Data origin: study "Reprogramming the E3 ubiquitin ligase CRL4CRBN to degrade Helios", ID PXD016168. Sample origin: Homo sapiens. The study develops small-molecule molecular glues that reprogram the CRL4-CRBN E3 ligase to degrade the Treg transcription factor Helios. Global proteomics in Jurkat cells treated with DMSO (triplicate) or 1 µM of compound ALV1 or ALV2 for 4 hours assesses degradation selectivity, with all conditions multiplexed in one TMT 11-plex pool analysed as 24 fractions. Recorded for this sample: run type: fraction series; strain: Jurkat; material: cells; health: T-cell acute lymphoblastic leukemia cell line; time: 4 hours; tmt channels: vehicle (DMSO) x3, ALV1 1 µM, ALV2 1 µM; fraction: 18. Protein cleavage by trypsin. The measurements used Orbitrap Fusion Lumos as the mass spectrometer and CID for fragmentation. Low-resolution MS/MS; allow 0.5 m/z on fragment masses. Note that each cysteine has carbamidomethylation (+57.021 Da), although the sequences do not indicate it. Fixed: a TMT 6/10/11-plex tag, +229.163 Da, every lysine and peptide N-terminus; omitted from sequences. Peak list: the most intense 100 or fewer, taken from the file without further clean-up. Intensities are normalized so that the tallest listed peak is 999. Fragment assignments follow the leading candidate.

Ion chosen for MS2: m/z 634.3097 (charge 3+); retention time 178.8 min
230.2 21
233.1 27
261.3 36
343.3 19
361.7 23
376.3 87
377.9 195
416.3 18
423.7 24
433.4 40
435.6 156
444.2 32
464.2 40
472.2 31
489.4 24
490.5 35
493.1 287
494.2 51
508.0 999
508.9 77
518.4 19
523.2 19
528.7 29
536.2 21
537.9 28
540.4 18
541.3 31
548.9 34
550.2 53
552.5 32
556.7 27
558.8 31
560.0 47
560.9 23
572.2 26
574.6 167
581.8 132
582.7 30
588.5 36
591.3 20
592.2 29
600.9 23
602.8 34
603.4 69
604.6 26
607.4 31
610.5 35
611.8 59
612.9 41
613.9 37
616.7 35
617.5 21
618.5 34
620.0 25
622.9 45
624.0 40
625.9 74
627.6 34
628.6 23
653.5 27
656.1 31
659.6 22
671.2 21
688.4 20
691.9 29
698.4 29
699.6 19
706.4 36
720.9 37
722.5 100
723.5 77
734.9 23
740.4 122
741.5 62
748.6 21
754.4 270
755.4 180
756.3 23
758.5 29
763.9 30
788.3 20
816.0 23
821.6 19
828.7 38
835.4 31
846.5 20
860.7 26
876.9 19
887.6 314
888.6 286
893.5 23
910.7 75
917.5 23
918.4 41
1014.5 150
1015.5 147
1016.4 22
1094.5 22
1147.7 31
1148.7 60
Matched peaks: 377.9: y6²⁺, 493.1: b6²⁺, 508.0: y8²⁺, 540.4: b2, 574.6: b7²⁺, 722.5: b4-H2O, 740.4: b4, 741.5: b4 isotope, 754.4: y6, 887.6: b5, 917.5: y7, 1014.5: y8, 1147.7: b7
Candidate peptides:
1. YFVTFPYPYM(ox)N(deam)GR: high
Mods: oxidation on M10 and deamidation on N11
Elemental formula: C89[13C]4H126N17[15N]O23S
Monoisotopic mass: 1899.9068 Da
Precursor mass error: +0.2 ppm
Intensity explained: 43%
Source protein: Leucine--tRNA ligase, cytoplasmic (LARS1, Q9P2J5)
Position in protein: 46-58
Species: Homo sapiens
Observed mass: 1899.907 Da
Order not fixed by the main ion series: Y1-F2, V3-T4, P8-R13